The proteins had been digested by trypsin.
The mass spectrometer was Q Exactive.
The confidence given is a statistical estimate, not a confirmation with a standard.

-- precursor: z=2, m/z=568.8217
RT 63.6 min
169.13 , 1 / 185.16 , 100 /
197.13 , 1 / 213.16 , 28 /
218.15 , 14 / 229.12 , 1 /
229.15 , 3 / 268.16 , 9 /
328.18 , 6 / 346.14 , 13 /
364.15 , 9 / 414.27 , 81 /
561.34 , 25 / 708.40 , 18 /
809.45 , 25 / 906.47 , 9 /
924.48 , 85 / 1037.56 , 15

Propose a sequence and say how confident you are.
1) VLDTFFPVAK: 99%

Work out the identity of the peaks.
- y(2), 218.15
- y(4), 414.27
- y(5), 561.34
- y(6), 708.40
- y(7), 809.45
- y(8), 924.48
- y(9), 1037.56
- b(2), 213.16
- b(3), 328.18
- y(8)-H2O, 906.47
- a(2), 185.16
- internal PV-CO, 169.13
- internal PV, 197.13
- internal LD, 229.12
- internal PVA, 268.16
- internal DTF-H2O, 346.14
- internal DTF, 364.15

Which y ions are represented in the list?
y2, y4, y5, y6, y7, y8 and y9.

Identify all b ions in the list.
b2 and b3.